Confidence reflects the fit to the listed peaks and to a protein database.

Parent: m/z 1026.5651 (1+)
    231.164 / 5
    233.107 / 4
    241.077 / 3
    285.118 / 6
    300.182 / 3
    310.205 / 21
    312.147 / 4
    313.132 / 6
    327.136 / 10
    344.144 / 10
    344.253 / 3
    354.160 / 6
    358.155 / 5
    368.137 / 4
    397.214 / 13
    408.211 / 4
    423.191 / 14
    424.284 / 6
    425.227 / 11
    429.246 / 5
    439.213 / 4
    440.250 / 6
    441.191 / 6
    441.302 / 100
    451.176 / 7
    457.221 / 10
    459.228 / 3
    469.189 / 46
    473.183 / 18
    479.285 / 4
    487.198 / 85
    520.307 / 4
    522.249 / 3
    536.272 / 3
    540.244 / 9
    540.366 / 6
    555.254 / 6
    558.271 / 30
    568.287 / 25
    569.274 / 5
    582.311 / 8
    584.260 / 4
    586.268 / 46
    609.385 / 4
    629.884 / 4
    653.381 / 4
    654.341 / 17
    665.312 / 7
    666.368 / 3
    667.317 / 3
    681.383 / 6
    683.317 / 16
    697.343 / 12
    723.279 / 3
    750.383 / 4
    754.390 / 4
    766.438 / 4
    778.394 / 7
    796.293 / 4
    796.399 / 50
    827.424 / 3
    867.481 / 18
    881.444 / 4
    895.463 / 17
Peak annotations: {"y2": 231.164, "y3": 344.253, "y4": 441.302, "y5": 540.366, "b4": 487.198, "b5": 586.268, "b6": 683.317, "b7": 796.399, "b8": 895.463, "b4-H2O": 469.189, "b6-H2O": 665.312, "b7-H2O": 778.394, "a5": 558.271, "a8": 867.481, "internal VPL": 310.205, "internal DVP": 312.147, "internal ELD": 358.155, "internal ELDV": 457.221}
Best candidate: EELDVPLVL 0.99
Modifications: none; Elemental formula: C47H79N9O16; Share of listed intensity explained: 61%; Bonds covered: 5 of 8; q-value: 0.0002; Species: Homo sapiens; Precursor neutral mass: 1025.558 Da; Residues the ladder does not order: E1-D4

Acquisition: The sample material stems from Homo sapiens. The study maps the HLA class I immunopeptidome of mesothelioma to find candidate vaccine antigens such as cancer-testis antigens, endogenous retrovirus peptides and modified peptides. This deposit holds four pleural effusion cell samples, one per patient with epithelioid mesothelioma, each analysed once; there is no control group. Conditions of this sample: material: pleural effusion cells; clinical group: epithelioid malignant pleural mesothelioma; extract: HLA class I peptides (W6/32 immunoprecipitation). Peptides analyzed as is, no protease digest. The peptides were measured on Bruker Daltonics timsTOF series.